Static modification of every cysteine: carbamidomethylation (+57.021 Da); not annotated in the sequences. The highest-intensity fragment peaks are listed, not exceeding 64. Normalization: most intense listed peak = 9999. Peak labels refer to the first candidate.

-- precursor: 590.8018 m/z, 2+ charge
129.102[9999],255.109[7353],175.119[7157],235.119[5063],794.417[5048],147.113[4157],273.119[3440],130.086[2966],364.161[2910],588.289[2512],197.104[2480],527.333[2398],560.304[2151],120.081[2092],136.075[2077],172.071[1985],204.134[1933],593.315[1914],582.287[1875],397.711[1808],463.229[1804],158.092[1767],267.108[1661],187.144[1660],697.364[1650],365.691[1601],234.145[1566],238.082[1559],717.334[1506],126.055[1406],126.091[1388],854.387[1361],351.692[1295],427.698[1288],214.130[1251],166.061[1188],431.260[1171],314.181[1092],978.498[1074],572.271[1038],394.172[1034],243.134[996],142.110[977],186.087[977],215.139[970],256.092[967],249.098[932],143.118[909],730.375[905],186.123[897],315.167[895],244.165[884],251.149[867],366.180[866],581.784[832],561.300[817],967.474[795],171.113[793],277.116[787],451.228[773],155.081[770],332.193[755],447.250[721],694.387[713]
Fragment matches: 175.119 -> y1 | 451.228 -> y3 | 588.289 -> y4 | 717.334 -> y5 | 854.387 -> y6 | 427.698 -> y6++ | 967.474 -> y7 | 214.130 -> b2 | 593.315 -> b5 | 730.375 -> b6 | 365.691 -> b6++ | 158.092 -> y1-NH3 | 197.104 -> b2-NH3 | 447.250 -> b4-NH3 | 582.287 -> precursor-NH3++ | 120.081 -> immonium F
Shortlist:
1. GRLHEHFER (99%)
Mods: none
Cleavages seen: 6 of 8
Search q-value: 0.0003
Taxon: Treponema denticola
Measured neutral mass: 1179.589 Da
Order taken from the database: G1-R2, F7-E8

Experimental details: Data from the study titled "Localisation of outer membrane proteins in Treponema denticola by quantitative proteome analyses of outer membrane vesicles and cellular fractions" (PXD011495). Species: Treponema denticola ATCC 35405. Label-free proteomics of Treponema denticola outer membrane vesicles and cellular fractions to localise outer membrane proteins and lipoproteins. Whole cell samples are compared with other fractions across replicates. Conditions of this sample: strain: ATCC 35405. enzyme=trypsin. The instrument was Q Exactive, and the fragmentation method was HCD.